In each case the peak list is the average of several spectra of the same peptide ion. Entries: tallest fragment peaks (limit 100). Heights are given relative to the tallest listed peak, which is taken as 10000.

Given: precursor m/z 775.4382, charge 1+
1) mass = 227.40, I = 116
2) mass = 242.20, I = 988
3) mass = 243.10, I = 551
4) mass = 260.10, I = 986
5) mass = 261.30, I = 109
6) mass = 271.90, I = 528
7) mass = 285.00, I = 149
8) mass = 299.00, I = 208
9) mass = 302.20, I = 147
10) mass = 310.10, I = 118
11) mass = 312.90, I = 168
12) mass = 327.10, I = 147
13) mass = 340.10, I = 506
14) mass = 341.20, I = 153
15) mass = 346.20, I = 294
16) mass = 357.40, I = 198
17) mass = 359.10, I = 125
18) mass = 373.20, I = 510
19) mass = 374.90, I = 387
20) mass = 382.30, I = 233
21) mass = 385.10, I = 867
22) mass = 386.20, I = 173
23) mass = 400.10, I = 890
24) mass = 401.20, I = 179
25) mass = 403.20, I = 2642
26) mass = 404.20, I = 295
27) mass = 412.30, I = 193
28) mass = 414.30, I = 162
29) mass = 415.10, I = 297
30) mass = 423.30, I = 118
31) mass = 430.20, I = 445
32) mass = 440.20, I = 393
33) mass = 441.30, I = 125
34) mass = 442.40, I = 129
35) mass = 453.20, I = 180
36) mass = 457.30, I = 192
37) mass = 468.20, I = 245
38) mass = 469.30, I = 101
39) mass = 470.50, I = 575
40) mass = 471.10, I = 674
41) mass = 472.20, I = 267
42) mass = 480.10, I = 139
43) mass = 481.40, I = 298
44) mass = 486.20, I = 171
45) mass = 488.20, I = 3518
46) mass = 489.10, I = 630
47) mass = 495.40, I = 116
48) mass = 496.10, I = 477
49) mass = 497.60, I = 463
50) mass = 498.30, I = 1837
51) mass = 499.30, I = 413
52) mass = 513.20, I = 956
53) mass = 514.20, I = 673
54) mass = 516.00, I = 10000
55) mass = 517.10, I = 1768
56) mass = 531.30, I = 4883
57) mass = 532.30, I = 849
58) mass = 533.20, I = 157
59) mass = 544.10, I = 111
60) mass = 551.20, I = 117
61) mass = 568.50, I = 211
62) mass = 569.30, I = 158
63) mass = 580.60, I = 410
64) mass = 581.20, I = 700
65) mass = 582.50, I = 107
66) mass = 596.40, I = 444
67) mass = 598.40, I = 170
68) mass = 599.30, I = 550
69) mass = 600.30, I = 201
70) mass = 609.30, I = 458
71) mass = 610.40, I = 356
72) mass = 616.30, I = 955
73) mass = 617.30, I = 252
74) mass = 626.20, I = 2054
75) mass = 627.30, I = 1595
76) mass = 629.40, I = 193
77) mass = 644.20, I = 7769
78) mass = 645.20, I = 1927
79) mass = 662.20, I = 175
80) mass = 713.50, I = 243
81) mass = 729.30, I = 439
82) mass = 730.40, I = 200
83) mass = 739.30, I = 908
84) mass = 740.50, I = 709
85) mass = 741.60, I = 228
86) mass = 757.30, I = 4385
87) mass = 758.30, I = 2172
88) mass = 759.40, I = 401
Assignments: 260.10 [y2] | 385.10 [b4-H2O] | 386.20 [b4-H2O iso1] | 403.20 [b4] | 404.20 [b4 iso1] | 488.20 [a5] | 498.30 [b5-H2O] | 499.30 [b5-H2O iso1] | 513.20 [y5-H2O] | 531.30 [y5] | 532.30 [y5 iso1] | 616.30 [a6] | 626.20 [b6-H2O] | 644.20 [b6] | 645.20 [b6 iso1] | 757.30 [p-H2O]
Best match: IMTGIQI (confidence 45%) / MITGIQI (confidence 25%)
These differ by one swap of neighbours.

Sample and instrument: Organism of origin: Escherichia coli. Fragmented using CID. The fragment scans are low resolution (about ±0.5 m/z).